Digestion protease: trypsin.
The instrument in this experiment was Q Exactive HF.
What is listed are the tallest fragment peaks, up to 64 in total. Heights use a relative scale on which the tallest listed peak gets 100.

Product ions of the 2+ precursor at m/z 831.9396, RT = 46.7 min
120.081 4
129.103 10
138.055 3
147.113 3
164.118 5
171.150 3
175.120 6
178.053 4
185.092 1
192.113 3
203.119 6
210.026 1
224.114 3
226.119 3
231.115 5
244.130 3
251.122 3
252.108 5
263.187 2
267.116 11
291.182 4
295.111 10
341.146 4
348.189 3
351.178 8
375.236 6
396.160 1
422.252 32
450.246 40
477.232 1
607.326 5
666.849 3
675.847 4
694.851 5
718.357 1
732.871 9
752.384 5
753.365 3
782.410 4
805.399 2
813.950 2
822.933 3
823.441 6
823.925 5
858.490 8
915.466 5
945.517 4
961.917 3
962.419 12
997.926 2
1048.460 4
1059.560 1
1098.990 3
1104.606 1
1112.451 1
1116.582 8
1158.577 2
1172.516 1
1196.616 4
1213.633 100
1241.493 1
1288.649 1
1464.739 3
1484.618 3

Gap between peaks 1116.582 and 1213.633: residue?
The separation is 97.051, consistent with proline (P) at residue mass 97.053.

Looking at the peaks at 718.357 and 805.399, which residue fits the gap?
The difference is 87.042, which corresponds to serine (S), residue mass 87.032.

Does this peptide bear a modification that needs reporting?
No, there is none to report.

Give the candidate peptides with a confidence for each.
VVGGHPGNSPWTVSLR, probability 99%

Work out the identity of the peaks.
a2 at 171.150, y1 at 175.120, int SP at 185.092, int GGH at 252.108, int VGGH at 351.178, y3 at 375.236, a5 at 422.252, b5 at 450.246, y11++ at 607.326, y12-H2O++ at 666.849, y12++ at 675.847, b8 at 718.357, y14++ at 732.871, y15++ at 782.410, b9 at 805.399, prec-H2O++ at 822.933, prec-H2O++ iso1 at 823.441, y7 at 858.490, y8 at 945.517, y9 at 1059.560, y10 at 1116.582, y11-NH3 at 1196.616, y11 at 1213.633, b13 at 1288.649, y14 at 1464.739